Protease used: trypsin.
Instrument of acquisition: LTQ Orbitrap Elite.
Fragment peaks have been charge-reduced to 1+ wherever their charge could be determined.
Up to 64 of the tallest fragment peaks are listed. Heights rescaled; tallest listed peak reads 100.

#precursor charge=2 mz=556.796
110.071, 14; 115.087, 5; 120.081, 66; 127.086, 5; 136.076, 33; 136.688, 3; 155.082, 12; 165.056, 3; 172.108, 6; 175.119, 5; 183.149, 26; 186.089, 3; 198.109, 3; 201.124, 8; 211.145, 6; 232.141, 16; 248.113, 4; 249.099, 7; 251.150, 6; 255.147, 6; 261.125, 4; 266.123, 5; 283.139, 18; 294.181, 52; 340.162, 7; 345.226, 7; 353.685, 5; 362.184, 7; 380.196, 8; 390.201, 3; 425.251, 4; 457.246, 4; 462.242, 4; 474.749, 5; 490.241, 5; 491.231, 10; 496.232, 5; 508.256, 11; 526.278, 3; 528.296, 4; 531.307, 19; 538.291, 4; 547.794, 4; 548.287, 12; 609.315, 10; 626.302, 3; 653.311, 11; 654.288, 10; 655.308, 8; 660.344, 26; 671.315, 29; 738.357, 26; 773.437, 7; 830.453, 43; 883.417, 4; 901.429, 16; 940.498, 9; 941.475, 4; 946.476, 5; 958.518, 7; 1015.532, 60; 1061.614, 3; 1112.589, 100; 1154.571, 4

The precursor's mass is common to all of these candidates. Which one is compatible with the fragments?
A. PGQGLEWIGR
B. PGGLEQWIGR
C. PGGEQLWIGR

A (PGQGLEWIGR).

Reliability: 99%
Ion assignments: 175.119 = y1 | 232.141 = y2 | 345.226 = y3 | 531.307 = y4 | 660.344 = y5 | 773.437 = y6 | 830.453 = y7 | 958.518 = y8 | 1015.532 = y9 | 155.082 = b2 | 283.139 = b3 | 340.162 = b4 | 940.498 = y8-H2O | 941.475 = y8-NH3 | 127.086 = a2 | 255.147 = a3 | 547.794 = p-H2O 2+ | 548.287 = p-NH3 2+ | 1112.589 = p